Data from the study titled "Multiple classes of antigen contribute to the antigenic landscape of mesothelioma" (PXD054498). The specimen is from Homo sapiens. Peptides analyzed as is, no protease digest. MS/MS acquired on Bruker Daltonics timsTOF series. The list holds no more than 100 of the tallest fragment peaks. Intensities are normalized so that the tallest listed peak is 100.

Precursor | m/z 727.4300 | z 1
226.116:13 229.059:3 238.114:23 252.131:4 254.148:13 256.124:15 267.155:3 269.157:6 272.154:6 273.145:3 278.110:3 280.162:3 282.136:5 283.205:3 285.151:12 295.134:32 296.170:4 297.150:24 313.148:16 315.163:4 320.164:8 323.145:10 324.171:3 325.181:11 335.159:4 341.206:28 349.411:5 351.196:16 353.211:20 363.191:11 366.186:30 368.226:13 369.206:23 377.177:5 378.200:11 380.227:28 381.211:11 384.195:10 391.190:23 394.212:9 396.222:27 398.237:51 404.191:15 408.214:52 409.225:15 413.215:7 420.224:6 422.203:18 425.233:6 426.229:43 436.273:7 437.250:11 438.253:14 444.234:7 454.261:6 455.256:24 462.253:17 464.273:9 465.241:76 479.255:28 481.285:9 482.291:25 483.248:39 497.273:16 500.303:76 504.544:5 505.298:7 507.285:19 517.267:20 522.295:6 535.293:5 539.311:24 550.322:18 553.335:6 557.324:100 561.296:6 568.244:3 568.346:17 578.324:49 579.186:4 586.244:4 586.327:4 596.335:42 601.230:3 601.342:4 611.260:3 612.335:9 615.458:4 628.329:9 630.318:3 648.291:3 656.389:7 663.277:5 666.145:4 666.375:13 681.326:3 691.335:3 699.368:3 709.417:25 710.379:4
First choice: AVGPASIL
Confidence: medium
Close rivals: APQVSLL (very low)
Another sequence also explains some of the peaks.
Measured neutral mass: 726.423 Da
Annotation, taking the likeliest candidate: 226.116 = internal-GPA | 238.114 = internal-PAS-H2O | 254.148 = internal-VGP | 256.124 = internal-PAS | 272.154 = internal-ASI | 313.148 = internal-GPAS | 325.181 = b4 | 368.226 = a5 | 369.206 = internal-PASI | 396.222 = b5 | 455.256 = a6 | 465.241 = b6-H2O | 482.291 = y5-H2O | 483.248 = b6 | 500.303 = y5 | 539.311 = y6-H2O | 557.324 = y6 | 568.346 = a7 | 578.324 = b7-H2O | 596.335 = b7 | 656.389 = y7 | 709.417 = p-H2O